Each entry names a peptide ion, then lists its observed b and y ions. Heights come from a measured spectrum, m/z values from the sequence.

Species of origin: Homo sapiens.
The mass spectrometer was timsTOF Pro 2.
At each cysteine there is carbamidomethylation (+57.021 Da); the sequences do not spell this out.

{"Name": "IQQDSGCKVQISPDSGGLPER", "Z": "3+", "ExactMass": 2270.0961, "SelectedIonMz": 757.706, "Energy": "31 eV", "mz_values": [242.150, 370.208, 401.214, 459.211, 464.230, 485.235, 507.746, 508.745, 564.288, 571.320, 572.267, 572.774, 628.341, 629.289, 629.316, 672.832, 677.852, 715.373, 721.359, 741.899, 789.320, 821.914, 822.388, 830.400, 850.425, 893.941, 917.415, 927.453, 951.455, 1014.485, 1015.484, 1016.483, 1079.513, 1127.569, 1144.542, 1255.628, 1257.626, 1344.658, 1354.696], "intensity_values": [102, 51, 277, 140, 876, 200, 855, 140, 102, 264, 323, 396, 153, 128, 345, 417, 132, 106, 157, 247, 208, 260, 243, 200, 294, 51, 43, 426, 111, 128, 1000, 660, 102, 226, 51, 387, 238, 51, 106], "assignment": ["b2", "b3", "y3", "b8²⁺", "y9²⁺", "b4", "y10²⁺", "b9²⁺", "y11²⁺", "y5", "b5", "b10²⁺", "y6", "b6", "b11²⁺", "b12²⁺", "y13²⁺", "y7", "b13²⁺", "y14²⁺", "b7", "y15²⁺", "b15²⁺", "y8", "y16²⁺", "y17²⁺", "b8", "y9", "y18²⁺", "y10", "y19²⁺", "b9", "y20²⁺", "y11", "b10", "y12", "b11", "b12", "y13"]}

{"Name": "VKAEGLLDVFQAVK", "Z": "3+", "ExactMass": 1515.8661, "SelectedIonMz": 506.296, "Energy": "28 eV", "mz_values": [228.171, 317.218, 428.250, 445.277, 592.345, 598.356, 691.414, 806.441, 826.467], "intensity_values": [591, 261, 739, 500, 1000, 580, 943, 943, 114], "assignment": ["b2", "y3", "b4", "y4", "y5", "b6", "y6", "y7", "b8"]}

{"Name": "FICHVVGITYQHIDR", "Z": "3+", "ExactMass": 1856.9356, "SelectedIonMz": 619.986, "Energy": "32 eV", "mz_values": [270.648, 290.146, 403.230, 416.209, 523.275, 540.289, 558.249, 601.320, 657.318, 668.347, 756.386, 799.399, 813.408, 831.411, 932.458, 1027.539, 1102.564, 1201.632, 1300.701], "intensity_values": [735, 120, 133, 1000, 675, 988, 603, 747, 434, 313, 169, 385, 277, 133, 663, 277, 241, 374, 253], "assignment": ["y4²⁺", "y2", "y3", "y6²⁺", "y8²⁺", "y4", "b4", "y10²⁺", "b5", "y5", "b6", "y13²⁺", "b7", "y6", "y7", "b9", "y9", "y10", "y11"]}

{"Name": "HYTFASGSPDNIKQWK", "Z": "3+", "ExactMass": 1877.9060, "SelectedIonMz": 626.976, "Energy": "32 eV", "mz_values": [231.129, 301.130, 333.192, 402.177, 408.740, 461.251, 466.253, 514.780, 532.228, 549.246, 586.807, 589.346, 620.283, 630.323, 645.791, 665.841, 702.430, 707.315, 764.336, 789.899, 816.473, 851.368, 931.500, 1028.552, 1063.448, 1115.584, 1172.606], "intensity_values": [204, 778, 185, 611, 1000, 741, 343, 963, 287, 444, 250, 667, 222, 398, 629, 333, 454, 278, 407, 602, 102, 102, 741, 102, 102, 296, 463], "assignment": ["y3²⁺", "b2", "y2", "b3", "y6²⁺", "y3", "y7²⁺", "y8²⁺", "b10²⁺", "b4", "y10²⁺", "y4", "b5", "y11²⁺", "b12²⁺", "y12²⁺", "y5", "b6", "b7", "y14²⁺", "y6", "b8", "y7", "y8", "b10", "y9", "y10"]}

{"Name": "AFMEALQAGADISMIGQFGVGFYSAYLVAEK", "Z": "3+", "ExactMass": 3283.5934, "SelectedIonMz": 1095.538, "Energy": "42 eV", "mz_values": [347.193, 550.233, 663.317, 722.408, 791.376, 862.413, 868.438, 880.477, 924.980, 990.471, 990.500, 1043.541, 1190.609, 1247.620, 1247.631, 1346.699, 1403.710, 1403.721, 1549.739, 1550.789], "intensity_values": [591, 348, 182, 182, 318, 1000, 773, 803, 712, 394, 167, 364, 955, 758, 197, 788, 197, 682, 167, 348], "assignment": ["y3", "b5", "b6", "y6", "b7", "b8", "y16²⁺", "y8", "y17²⁺", "b10", "y18²⁺", "y9", "y10", "y24²⁺", "y11", "y12", "y27²⁺", "y13", "b15", "y14"]}

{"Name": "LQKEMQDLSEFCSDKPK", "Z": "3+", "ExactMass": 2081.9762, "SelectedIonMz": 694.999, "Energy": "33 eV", "mz_values": [242.150, 244.166, 367.679, 370.245, 372.261, 437.210, 441.213, 487.287, 493.752, 499.287, 505.734, 537.268, 549.250, 574.320, 601.790, 605.792, 630.328, 663.306, 727.335, 734.350, 758.387, 792.855, 857.377, 873.413, 881.419, 921.424, 968.943, 985.453, 1010.461, 1073.530, 1097.493, 1210.577, 1325.604, 1349.641], "intensity_values": [846, 452, 510, 654, 404, 106, 289, 817, 423, 452, 442, 452, 375, 836, 115, 750, 365, 635, 269, 846, 96, 96, 1000, 260, 231, 269, 356, 202, 106, 442, 539, 394, 96, 308], "assignment": ["b2", "y2", "y6²⁺", "b3", "y3", "b7²⁺", "y7²⁺", "y4", "b8²⁺", "b4", "y8²⁺", "b9²⁺", "y9²⁺", "y5", "b10²⁺", "y10²⁺", "b5", "y11²⁺", "y12²⁺", "y6", "b6", "y13²⁺", "y14²⁺", "b7", "y7", "y15²⁺", "b16²⁺", "y16²⁺", "y8", "b9", "y9", "y10", "y11", "b11"]}

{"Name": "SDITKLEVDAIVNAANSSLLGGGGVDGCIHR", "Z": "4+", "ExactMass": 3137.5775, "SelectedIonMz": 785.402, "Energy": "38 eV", "mz_values": [312.178, 417.198, 425.262, 457.219, 501.261, 536.780, 542.751, 545.293, 593.322, 599.293, 642.314, 655.835, 658.377, 699.351, 757.341, 770.914, 787.420, 799.889, 835.407, 856.409, 871.452, 913.431, 927.947, 971.510, 977.482, 1001.515, 1027.474, 1069.542, 1072.552, 1084.495, 1113.584, 1127.056, 1185.636, 1191.629, 1197.579, 1310.663, 1397.695, 1598.770], "intensity_values": [117, 585, 606, 1000, 787, 287, 681, 309, 670, 117, 713, 319, 330, 426, 245, 234, 255, 117, 649, 468, 255, 213, 117, 266, 627, 809, 106, 627, 255, 106, 458, 245, 255, 713, 489, 106, 319, 106], "assignment": ["y2", "b4", "y3", "y8²⁺", "b9²⁺", "b10²⁺", "y11²⁺", "b5", "b11²⁺", "y12²⁺", "y5", "y13²⁺", "b6", "y14²⁺", "y6", "b15²⁺", "b7", "y16²⁺", "y17²⁺", "y7", "b17²⁺", "y8", "y19²⁺", "b19²⁺", "y20²⁺", "b9", "y10", "y22²⁺", "b10", "y11", "b23²⁺", "y23²⁺", "b11", "b25²⁺", "y12", "y13", "y14", "y16"]}